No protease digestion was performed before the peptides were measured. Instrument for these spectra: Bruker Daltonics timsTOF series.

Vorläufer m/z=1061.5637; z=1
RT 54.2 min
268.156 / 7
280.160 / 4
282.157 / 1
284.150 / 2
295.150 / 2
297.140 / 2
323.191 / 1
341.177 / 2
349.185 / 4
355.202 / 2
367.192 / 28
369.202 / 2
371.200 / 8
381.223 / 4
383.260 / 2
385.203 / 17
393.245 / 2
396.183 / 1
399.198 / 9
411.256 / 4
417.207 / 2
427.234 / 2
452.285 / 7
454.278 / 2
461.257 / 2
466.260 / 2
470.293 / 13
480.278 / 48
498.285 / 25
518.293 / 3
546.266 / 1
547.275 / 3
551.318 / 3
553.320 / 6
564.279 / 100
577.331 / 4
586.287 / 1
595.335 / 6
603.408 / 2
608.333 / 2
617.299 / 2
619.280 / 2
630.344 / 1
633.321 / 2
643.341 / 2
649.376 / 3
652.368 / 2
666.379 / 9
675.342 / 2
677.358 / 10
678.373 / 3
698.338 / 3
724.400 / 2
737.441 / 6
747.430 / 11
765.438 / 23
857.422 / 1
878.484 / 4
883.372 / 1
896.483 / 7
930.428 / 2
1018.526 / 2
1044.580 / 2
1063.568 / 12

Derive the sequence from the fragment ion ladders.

A neutral mass of 1060.556 Da follows from the precursor at m/z 1061.5637 with charge 1+.

Reading the y ions from the C-terminus, with water plus a proton (19.018) as the start:
y ion 396.183: +377.165 = a gap, left open
y ion 564.279: +168.096 = a gap, perhaps A + P
y ion 677.358: +113.079 = L/I
The gap from the last y ion to the whole peptide (MH+) is 384.21, which corresponds to a gap, left open

Series: b; read from: N-terminus; start: a proton (1.007):
b ion 284.150: +283.143 = a gap, perhaps P + W
b ion 385.203: +101.053 = T
b ion 498.285: +113.082 = L/I
b ion 595.335: +97.050 = P
b ion 666.379: +71.044 = A
b ion 765.438: +99.059 = V
b ion 896.483: +131.045 = M
MH+ - H2O - last b ion: 147.07 = F

That gives [gap 283.143]TLPAVMF; these steps do not settle the rest. Mass does not tell L from I, so L stands for either.

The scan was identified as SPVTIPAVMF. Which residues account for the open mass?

Gap 283.143 -> SPV (283.153)
Its calculated mass is 1060.563 Da, and the precursor gives 1060.556.

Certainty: 99%
Annotation:
m/z 396.183: y_3
m/z 564.279: y_5
m/z 677.358: y_6
m/z 284.150: b_3
m/z 385.203: b_4
m/z 498.285: b_5
m/z 595.335: b_6
m/z 666.379: b_7
m/z 765.438: b_8
m/z 896.483: b_9
m/z 480.278: b_5-H2O
m/z 577.331: b_6-H2O
m/z 747.430: b_8-H2O
m/z 878.484: b_9-H2O
m/z 470.293: a_5
m/z 737.441: a_8
m/z 399.198: internal PAVM
m/z 411.256: internal PVTI
m/z 678.373: y_6 iso1